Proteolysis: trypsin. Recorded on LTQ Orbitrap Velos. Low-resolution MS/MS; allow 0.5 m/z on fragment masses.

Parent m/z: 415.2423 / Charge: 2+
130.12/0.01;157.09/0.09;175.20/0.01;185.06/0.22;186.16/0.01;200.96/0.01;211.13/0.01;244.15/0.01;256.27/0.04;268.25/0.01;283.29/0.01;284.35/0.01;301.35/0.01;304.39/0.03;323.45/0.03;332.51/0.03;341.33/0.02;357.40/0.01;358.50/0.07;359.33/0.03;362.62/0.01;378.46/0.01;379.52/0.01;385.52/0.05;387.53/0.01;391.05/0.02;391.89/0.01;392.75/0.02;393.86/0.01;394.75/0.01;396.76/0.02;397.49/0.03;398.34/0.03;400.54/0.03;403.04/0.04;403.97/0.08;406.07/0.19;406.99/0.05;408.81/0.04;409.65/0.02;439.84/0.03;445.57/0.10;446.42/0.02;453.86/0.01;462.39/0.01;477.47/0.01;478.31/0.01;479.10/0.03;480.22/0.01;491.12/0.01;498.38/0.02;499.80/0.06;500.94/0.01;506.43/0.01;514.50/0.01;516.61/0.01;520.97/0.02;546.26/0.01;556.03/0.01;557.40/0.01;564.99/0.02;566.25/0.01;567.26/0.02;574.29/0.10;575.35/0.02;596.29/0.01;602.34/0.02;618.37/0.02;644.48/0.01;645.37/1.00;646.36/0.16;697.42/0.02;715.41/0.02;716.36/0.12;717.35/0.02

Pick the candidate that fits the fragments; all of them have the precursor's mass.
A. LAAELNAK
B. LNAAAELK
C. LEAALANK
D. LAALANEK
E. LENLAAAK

A - LAAELNAK.

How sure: high
Fragment matches: a2 at 157.09, b2 at 185.06, b3 at 256.27, y6++ at 323.45, p-H2O++ at 406.07, y4 at 445.57, y4 13C at 446.42, y5 at 574.29, y5 13C at 575.35, y6 at 645.37, y6 13C at 646.36, y7 at 716.36, y7 13C at 717.35